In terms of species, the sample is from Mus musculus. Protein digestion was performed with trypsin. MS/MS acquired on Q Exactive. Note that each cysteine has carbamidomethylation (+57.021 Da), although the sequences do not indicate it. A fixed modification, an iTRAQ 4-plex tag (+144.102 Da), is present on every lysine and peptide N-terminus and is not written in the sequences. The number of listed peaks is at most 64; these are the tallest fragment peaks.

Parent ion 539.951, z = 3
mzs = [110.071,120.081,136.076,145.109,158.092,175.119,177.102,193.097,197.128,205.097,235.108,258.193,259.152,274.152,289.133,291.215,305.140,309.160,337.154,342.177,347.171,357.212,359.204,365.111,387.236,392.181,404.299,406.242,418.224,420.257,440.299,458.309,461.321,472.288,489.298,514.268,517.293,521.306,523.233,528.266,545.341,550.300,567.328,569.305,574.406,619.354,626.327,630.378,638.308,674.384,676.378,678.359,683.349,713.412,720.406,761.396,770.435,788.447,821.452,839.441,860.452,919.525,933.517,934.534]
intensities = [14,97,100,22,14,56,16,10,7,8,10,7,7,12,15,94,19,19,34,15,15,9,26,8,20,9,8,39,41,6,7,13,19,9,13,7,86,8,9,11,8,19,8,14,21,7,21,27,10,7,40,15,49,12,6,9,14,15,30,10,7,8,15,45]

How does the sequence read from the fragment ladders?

With a charge of 3+, the precursor at m/z 539.951 amounts to 1616.831 Da as a neutral molecule.

y ladder (C-terminus first), start = water + proton (19.018):
y1 291.215: +272.197 = K(+144.10)
y2 406.242: +115.027 = D
y3 569.305: +163.063 = Y
y4 626.327: +57.022 = G
y5 683.349: +57.022 = G
Between the last y ion and the whole peptide (MH+): 934.49 = an open gap

b series, N-terminal residue first, counted from a proton (1.007):
b1 305.140: +304.133 = C(+57.02) with the terminal +144.10
b2 418.224: +113.084 = L/I
b3 517.293: +99.069 = V
b4 630.378: +113.085 = L/I
b6 788.447: +158.069 = a gap that could be A + S, or G + T

Joining the ladders at b 788.447 and y 683.349: 147.05 = F

These singly charged ions give only part of the sequence: CLVL[158.069]FGGYDK. L is written for L/I.

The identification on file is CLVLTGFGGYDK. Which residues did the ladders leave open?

TG weighs 158.069, for the gap of 158.069.
Its calculated mass is 1616.848 Da, and the precursor gives 1616.831.

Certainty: high
Matched peaks: y(1) 291.215, y(2) 406.242, y(3) 569.305, y(4) 626.327, y(5) 683.349, y(5)^2 342.177, b(1) 305.140, b(2) 418.224, b(3) 517.293, b(4) 630.378, b(6) 788.447, b(5)-H2O 713.412, b(6)-H2O 770.435, a(3) 489.298, int GF-CO 177.102, int GF 205.097, F immonium 120.081, Y immonium 136.076, tag ion 145.109